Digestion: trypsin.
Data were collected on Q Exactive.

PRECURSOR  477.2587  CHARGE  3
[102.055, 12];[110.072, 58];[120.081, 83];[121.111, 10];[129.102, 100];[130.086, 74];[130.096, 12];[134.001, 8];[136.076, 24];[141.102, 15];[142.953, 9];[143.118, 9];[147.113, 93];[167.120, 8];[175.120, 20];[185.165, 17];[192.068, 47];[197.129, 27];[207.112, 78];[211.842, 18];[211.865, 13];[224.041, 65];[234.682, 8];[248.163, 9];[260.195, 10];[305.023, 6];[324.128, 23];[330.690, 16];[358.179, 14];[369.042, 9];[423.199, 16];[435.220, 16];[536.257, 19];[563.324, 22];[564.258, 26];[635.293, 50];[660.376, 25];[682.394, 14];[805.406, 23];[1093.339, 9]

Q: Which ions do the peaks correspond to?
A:
y1-H2O	129.10
y1	147.11
immonium F	120.08
y1-NH3	130.09
immonium H	110.07
b5	635.29
b4	564.26
b7	805.41
GHE internal	324.13
b9²⁺	536.26
GHEV internal	423.20
b3	435.22
y6	682.39
immonium E	102.06
y2	260.20

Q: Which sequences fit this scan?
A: RMFEAIGHEVIK, 99%

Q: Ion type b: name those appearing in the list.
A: b3, b4, b5, b7 and b9.

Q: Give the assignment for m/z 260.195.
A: m/z 260.195 corresponds to y2, i.e. the last 2 residues (IK), charge 1+.

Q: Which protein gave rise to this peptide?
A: Ribosomal large subunit pseudouridine synthase B (rluB, P35159), residues 192 to 203.

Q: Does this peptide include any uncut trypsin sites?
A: Yes; the enzyme missed 1, after R1.